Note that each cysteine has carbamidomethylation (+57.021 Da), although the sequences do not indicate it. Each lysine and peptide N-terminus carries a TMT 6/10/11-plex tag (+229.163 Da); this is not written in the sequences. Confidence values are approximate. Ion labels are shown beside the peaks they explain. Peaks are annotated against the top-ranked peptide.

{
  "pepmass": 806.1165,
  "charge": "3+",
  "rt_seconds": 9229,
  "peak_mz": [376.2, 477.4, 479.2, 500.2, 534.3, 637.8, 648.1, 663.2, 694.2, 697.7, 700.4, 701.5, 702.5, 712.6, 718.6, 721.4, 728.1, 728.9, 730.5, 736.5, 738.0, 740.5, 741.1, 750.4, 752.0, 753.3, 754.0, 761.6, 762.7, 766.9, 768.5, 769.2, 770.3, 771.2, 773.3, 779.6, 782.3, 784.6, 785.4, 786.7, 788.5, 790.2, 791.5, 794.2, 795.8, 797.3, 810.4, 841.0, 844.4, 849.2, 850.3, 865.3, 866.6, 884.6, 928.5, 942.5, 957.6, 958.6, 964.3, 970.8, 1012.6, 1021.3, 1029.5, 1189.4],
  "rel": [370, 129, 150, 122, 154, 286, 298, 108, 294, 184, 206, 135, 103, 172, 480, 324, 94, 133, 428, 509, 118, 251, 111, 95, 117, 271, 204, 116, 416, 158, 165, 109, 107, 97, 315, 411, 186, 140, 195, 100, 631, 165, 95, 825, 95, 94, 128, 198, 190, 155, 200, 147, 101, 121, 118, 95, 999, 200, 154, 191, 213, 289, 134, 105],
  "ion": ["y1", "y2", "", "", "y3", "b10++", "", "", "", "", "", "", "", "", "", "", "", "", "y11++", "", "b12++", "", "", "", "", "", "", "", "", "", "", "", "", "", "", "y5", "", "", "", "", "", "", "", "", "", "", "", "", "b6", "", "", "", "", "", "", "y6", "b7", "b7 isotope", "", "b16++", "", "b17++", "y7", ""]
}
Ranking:
1) SPGIIFIPGYLSYMNGTK 0.99
PTMs: only the fixed ones
Cleavages seen: 9 of 17
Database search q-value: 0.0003
From protein: Palmitoyl-protein thioesterase ABHD10, mitochondrial (ABHD10, Q9NUJ1)
Protein positions: 75-92
Observed mass: 2415.328 Da

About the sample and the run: Material from Homo sapiens was analysed. The sample: material: cells; health: high grade serous ovarian cancer; extract: acetyl-lysine peptide enrichment (acetylome); multiplexed conditions: cell line pairs (platinum-sensitive and resistant), carboplatin 8 h, 24 h or vehicle, plus bridge channel. Proteolysis was carried out with trypsin. Instrument: Orbitrap Fusion (fragmentation by CID). Fragment m/z values are accurate only to about 0.5.